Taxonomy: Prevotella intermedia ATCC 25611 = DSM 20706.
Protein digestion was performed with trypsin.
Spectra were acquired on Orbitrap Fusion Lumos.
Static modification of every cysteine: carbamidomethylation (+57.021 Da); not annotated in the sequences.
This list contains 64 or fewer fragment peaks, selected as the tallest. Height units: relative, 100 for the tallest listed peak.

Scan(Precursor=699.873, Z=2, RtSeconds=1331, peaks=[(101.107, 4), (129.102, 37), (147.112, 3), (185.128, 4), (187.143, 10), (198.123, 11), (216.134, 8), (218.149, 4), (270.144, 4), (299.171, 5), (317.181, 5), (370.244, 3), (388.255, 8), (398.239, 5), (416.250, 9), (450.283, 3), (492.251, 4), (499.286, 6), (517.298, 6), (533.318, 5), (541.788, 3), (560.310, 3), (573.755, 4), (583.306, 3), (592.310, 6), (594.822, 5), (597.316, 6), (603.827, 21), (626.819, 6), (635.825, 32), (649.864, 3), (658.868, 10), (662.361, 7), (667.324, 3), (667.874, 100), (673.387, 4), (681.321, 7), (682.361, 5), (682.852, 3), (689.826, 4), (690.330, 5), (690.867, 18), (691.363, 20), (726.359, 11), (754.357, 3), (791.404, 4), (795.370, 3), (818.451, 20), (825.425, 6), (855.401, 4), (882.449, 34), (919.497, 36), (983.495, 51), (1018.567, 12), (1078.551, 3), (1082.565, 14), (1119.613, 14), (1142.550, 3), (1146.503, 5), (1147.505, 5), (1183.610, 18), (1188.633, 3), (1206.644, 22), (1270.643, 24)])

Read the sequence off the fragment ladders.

Converting the precursor at m/z 699.873 (2+) to neutral mass gives 1397.731 Da.

With water plus a proton (19.018) as the starting point, the y ladder from the C-terminus reads:
y1 147.112: +128.094 = K
y3 450.283: +303.171 = a gap that may be F + R (this step gives no order)
y4 597.316: +147.033 = M(+15.99)
y5 726.359: +129.043 = E
y6 825.425: +99.066 = V
y7 882.449: +57.024 = G
y8 983.495: +101.046 = T
y9 1082.565: +99.070 = V
y10 1183.610: +101.045 = T
y11 1270.643: +87.033 = S
From the final y ion to the whole peptide (MH+): 128.10 = K

From the N-terminus, the b series, with one proton (1.007) as its origin:
b2 216.134: +215.127 = a gap that may be K + S (this step gives no order)
b3 317.181: +101.047 = T
b4 416.250: +99.069 = V
b5 517.298: +101.048 = T
b? 673.387: +156.089 = a gap that may be R, or G + V (this step gives no order)

Reading, N- to C-terminus: KSTVTGVEM(+15.99)[303.171 Da]K (unresolved stretches are given as masses).

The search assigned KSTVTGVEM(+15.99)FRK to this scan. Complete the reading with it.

- FR: calculated 303.170, observed 303.171
Calculated mass 1397.734 Da; observed 1397.731 Da.

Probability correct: 99%
Peaks accounted for:
101.107  a_1+
129.102  y_1-H2O+
147.112  y_1+
198.123  b_2-H2O+
216.134  b_2+
299.171  b_3-H2O+
317.181  b_3+
388.255  a_4+
398.239  b_4-H2O+
416.250  b_4+
450.283  y_3+
492.251  y_8++
499.286  b_5-H2O+
517.298  b_5+
533.318  y_4-CH4SO+
541.788  y_9++
560.310  y_10-CH4SO++
583.306  y_10-H2O++
592.310  y_10++
597.316  y_4+
603.827  y_11-CH4SO++
626.819  b_11++
635.825  y_11++
662.361  y_5-CH4SO+
667.874  parent-CH4SO++
673.387  b_7+
690.867  parent-H2O++
691.363  parent-NH3++
726.359  y_5+
818.451  y_7-CH4SO+
825.425  y_6+
882.449  y_7+
919.497  y_8-CH4SO+
983.495  y_8+
1018.567  y_9-CH4SO+
1082.565  y_9+
1119.613  y_10-CH4SO+
1183.610  y_10+
1188.633  b_11-CH4SO+
1206.644  y_11-CH4SO+
1270.643  y_11+